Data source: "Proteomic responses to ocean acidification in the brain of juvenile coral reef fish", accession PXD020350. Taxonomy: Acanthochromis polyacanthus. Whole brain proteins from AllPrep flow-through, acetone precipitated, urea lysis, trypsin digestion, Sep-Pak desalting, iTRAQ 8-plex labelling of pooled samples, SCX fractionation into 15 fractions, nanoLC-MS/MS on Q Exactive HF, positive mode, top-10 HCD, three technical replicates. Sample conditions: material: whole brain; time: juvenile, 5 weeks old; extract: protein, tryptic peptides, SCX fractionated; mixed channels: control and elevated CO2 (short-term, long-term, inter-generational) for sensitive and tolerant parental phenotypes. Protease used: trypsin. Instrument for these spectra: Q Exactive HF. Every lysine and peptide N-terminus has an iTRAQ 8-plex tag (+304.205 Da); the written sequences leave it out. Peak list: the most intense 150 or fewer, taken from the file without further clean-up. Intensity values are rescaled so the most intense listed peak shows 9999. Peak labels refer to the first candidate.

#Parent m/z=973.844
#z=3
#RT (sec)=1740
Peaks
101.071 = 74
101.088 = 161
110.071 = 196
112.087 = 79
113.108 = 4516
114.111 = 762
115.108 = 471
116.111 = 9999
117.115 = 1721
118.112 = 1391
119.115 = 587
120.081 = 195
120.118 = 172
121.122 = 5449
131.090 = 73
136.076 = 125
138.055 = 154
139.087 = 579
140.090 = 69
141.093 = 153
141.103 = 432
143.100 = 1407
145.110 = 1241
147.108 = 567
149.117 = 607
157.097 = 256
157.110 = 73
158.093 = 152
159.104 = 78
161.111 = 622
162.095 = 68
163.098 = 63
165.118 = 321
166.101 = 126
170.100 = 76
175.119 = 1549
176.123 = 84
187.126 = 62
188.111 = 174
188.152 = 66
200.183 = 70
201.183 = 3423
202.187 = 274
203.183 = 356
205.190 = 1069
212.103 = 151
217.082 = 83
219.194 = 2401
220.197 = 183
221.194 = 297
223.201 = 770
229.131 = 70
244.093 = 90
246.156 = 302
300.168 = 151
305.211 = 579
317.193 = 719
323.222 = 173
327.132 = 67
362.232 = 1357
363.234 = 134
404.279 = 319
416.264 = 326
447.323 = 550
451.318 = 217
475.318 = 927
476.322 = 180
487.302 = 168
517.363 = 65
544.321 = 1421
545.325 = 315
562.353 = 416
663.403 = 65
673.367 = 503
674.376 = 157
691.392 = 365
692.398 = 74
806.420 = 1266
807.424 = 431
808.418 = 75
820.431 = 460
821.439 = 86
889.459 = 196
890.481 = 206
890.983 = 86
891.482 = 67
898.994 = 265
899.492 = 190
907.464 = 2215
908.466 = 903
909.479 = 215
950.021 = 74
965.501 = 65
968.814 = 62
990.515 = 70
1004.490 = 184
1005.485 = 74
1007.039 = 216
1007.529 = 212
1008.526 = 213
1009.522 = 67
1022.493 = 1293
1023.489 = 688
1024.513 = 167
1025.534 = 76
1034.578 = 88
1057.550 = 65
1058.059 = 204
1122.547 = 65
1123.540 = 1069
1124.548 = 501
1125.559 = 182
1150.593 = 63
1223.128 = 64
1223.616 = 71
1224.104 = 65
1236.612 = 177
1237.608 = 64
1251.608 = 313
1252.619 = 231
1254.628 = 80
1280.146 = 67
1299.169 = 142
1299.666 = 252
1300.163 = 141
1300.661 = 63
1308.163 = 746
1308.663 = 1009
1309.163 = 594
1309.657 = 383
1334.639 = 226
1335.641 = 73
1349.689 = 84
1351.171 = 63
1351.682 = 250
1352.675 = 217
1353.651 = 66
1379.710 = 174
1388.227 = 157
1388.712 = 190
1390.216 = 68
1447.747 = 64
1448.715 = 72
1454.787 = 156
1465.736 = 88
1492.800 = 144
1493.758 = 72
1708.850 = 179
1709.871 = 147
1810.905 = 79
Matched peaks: y1 at 175.12, y2 at 246.16, y3 at 317.19, y4 at 416.26, y5 at 487.30, y6 at 544.32, y7 at 673.37, y8 at 820.43, y10 at 1022.49, y11 at 1454.79, y14 2+ at 898.99, y17 2+ at 1057.55, b1 at 362.23, b2 at 475.32, b3 at 562.35, b4 at 691.39, b5 at 806.42, b6 at 907.46, b7 at 1008.53, b8 at 1123.54, b9 at 1251.61, b11 at 1465.74, b13 2+ at 1007.04, y1-H2O at 157.11, y1-NH3 at 158.09, y2-NH3 at 229.13, y3-NH3 at 300.17, y10-H2O at 1004.49, y14-NH3 2+ at 890.48, b6-H2O at 889.46, b7-H2O at 990.52, b10-H2O at 1334.64, b11-H2O at 1447.75, b11-NH3 at 1448.72, a2 at 447.32, a4 at 663.40, int(SE) at 217.08, int(DQ) at 244.09, Imm-Q at 101.07, Imm-R-NH3 at 112.09, cleaved tag at 305.21, reporter ion at 113.11, reporter ion at 114.11, reporter ion at 115.11, reporter ion at 116.11, reporter ion at 117.12, reporter ion at 118.11, reporter ion at 119.12, reporter ion at 120.12, reporter ion at 121.12, y1 13C at 176.12, b1 13C at 363.23, b2 13C at 476.32, y6 13C at 545.33, y7 13C at 674.38, b4 13C at 692.40, b5 13C at 807.42, y8 13C at 821.44, y14-NH3 2+ 13C at 890.98, y14-NH3 2+ 13C2 at 891.48, y14 2+ 13C at 899.49, b6 13C at 908.47, y10-H2O 13C at 1005.49, b7 13C at 1009.52, y10 13C at 1023.49, b8 13C at 1124.55, b8 13C2 at 1125.56, b9 13C at 1252.62, b10-H2O 13C at 1335.64
Proposed sequence: GLSEDTTDQTLKDSFEGAVAAR [very strong, 99%]
Chemical formula: C110[13C]14H203N33[15N]2O45
Calculated monoisotopic mass: 2918.5083 Da
Intensity explained: 66%
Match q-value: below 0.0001
Precursor neutral mass: 2918.510 Da
Residues whose order the peaks leave open: T10-L11